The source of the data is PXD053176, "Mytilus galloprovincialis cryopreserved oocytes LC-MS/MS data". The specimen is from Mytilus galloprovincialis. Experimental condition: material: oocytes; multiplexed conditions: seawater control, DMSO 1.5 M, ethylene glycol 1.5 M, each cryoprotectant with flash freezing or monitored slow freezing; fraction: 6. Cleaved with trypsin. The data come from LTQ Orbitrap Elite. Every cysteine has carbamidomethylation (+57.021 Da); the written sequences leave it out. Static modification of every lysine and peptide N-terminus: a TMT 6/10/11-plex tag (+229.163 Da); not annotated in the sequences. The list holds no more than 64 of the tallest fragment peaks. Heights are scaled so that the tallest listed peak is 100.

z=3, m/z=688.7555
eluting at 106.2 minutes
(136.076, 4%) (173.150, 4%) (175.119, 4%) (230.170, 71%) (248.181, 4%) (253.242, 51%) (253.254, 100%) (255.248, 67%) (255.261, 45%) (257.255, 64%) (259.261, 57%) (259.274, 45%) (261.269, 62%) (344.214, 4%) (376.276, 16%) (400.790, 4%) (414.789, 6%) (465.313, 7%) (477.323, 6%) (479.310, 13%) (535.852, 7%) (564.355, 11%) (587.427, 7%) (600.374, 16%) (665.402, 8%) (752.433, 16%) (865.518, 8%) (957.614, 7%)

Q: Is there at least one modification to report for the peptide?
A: No reportable modification.

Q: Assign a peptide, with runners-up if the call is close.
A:
1) KLQELELSTSTK, probability 0.99

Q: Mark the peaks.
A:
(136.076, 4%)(?) (173.150, 4%)(?) (175.119, 4%)(?) (230.170, 71%)(whole tag) (248.181, 4%)(?) (253.242, 51%)(?) (253.254, 100%)(?) (255.248, 67%)(?) (255.261, 45%)(?) (257.255, 64%)(?) (259.261, 57%)(?) (259.274, 45%)(?) (261.269, 62%)(?) (344.214, 4%)(?) (376.276, 16%)(y1) (400.790, 4%)(?) (414.789, 6%)(b3 2+) (465.313, 7%)(?) (477.323, 6%)(y2) (479.310, 13%)(b4 2+) (535.852, 7%)(b5 2+) (564.355, 11%)(y3) (587.427, 7%)(b1) (600.374, 16%)(b6 2+) (665.402, 8%)(y4) (752.433, 16%)(y5) (865.518, 8%)(y6) (957.614, 7%)(b4)

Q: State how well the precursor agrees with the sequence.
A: The calculated value is m/z 688.7555, and the resulting error is 0.0 ppm.